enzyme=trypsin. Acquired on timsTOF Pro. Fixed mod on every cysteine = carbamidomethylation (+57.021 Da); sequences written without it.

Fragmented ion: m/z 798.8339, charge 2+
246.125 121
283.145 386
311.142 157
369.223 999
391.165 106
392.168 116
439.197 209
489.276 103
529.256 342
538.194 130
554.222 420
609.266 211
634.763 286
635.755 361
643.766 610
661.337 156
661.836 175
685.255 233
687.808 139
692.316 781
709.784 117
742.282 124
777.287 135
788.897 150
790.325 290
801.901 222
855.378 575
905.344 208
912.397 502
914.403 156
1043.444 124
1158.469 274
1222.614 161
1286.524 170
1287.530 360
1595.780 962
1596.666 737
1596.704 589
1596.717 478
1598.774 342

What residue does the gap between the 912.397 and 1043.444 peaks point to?
A residue mass of 131.040, that of methionine (M), matches the observed gap of 131.047.

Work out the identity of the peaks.
369.223 y3 +PPR; 529.256 y4 +C; 692.316 y5 +Y; 855.378 y6 +Y; 912.397 y7 +G; 1043.444 y8 +M; 1158.469 y9 +D; 1286.524 y10 +Q; 643.766 y10²⁺; 311.142 b2 +YF; 439.197 b3 +Q; 554.222 b4 +D; 685.255 b5 +M; 742.282 b6 +G; 905.344 b7 +Y; 634.763 y10-H2O²⁺; 283.145 a2; 790.325 p-NH3²⁺; 1596.666 p

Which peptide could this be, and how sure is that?
YFQDMGYYCPPR
Posterior probability: 0.99

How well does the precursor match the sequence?
The error is -0.3 ppm relative to the theoretical m/z of 798.8341.